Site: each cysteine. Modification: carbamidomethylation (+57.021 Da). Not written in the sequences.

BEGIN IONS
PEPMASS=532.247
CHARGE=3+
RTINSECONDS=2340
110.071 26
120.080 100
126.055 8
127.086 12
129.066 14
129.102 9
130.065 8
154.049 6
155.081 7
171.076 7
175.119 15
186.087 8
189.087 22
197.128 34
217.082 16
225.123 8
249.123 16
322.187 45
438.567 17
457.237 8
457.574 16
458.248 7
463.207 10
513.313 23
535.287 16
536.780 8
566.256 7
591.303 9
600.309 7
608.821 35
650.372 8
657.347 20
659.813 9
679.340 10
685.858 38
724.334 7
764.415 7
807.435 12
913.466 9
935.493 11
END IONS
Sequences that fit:
* FEDMHQKLEDFR 99%
Mods: none
Chemical formula: C70H103N19O22S
Theoretical neutral mass: 1593.7246 Da
Bonds covered: 9 of 11
Fragment assignments: immonium H (110.071), immonium F (120.080), y1 (175.119), a2 (249.123), y2 (322.187), y8++ (536.780), y4 (566.256), y10++ (659.813), y5 (679.340), y11++ (724.334), y6 (807.435), y7 (935.493)

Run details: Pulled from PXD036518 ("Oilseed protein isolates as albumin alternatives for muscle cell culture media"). The study tests bulk oilseed protein isolates from rapeseed, cottonseed and soybean as cheap replacements for recombinant albumin in serum-free media for bovine muscle stem cells. The isolates were characterized by shotgun proteomics to relate their protein composition to their function in culture. Sample conditions: organism: Brassica napus; material: rapeseed protein isolate; extract: alkaline extraction, acid precipitation, soluble at pH 7.2, ultrafiltration 3 kDa. Protein digestion was performed with trypsin. Fragmentation by HCD; spectra measured on Orbitrap Exploris 480.